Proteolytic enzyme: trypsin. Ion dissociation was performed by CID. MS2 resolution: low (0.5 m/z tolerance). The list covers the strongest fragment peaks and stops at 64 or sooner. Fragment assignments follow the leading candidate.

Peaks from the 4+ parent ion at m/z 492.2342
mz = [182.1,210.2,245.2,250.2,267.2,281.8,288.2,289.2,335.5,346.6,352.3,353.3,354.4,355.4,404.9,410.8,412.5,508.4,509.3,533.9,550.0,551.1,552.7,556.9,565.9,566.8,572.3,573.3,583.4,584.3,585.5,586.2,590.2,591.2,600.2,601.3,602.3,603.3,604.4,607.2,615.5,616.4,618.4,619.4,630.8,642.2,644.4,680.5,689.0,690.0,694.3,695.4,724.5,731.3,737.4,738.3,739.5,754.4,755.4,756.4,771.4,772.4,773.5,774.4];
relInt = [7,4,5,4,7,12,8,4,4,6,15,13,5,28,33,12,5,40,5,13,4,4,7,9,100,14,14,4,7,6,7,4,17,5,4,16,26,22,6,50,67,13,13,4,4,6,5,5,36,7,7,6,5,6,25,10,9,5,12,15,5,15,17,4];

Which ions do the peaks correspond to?
410.8 = y11^3, 508.4 = y9^2, 556.9 = y10-H2O^2, 565.9 = y10^2, 572.3 = b5-H2O, 573.3 = b5-H2O isotope, 590.2 = b5, 591.2 = b5 isotope, 607.2 = y16^3, 615.5 = y11^2, 618.4 = y6, 619.4 = y6 isotope, 689.0 = y12^2, 724.5 = y13^2, 731.3 = y7, 737.4 = b6, 738.3 = b6 isotope

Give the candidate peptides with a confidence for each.
* FYHAAFVDM[+15.9949]HLEPGSTK (prob. 99%)

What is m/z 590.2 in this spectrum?
m/z: 590.2 | Ion: b5 | Description: the first 5 residues (FYHAA), charge 1+

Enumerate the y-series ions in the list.
y6, y7, y9, y10, y11, y12, y13 and y16.

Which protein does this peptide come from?
Transcriptional regulator (B9G79_04790, A0A1Z3N623, Bdellovibrio bacteriovorus), residues 46 to 62.